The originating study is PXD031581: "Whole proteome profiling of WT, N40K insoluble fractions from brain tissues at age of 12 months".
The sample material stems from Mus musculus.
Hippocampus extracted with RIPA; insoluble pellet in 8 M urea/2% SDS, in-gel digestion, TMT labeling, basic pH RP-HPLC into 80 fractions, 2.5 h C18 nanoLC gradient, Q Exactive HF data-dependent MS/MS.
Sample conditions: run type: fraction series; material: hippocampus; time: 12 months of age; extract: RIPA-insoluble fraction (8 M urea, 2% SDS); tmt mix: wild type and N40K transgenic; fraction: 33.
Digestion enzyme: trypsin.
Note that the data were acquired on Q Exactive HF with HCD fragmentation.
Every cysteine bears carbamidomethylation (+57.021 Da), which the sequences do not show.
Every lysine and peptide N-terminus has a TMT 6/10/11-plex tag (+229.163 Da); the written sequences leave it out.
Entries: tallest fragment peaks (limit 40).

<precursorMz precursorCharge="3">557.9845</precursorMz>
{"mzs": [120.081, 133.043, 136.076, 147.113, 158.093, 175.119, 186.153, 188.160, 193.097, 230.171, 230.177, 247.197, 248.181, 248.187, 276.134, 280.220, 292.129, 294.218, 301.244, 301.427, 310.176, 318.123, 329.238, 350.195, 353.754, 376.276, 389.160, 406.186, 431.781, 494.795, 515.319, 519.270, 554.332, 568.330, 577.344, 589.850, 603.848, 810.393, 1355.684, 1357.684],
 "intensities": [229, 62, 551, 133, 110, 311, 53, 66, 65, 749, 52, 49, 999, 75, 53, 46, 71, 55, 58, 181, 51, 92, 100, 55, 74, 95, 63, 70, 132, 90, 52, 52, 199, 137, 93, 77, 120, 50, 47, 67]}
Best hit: KFQYQLACR (confidence 99%)
Error: -0.9 ppm; Protein match: Transmembrane protein 209 (Tmem209, Q8BRG8); Position in protein: 288-296; Organism: Mus musculus; Residues the ladder does not order: F2-Q3, Y4-Q5, A7-C8
Matched peaks:
intact tag: 230.171
Imm-Y: 136.076
y1: 175.119
Imm-F: 120.081
b3++: 431.781
y1-NH3: 158.093
b5++: 577.344
y2-NH3: 318.123
y3: 406.186
y3-NH3: 389.160
Imm-C(cam): 133.043
b1++: 294.218
y4: 519.270
y6: 810.393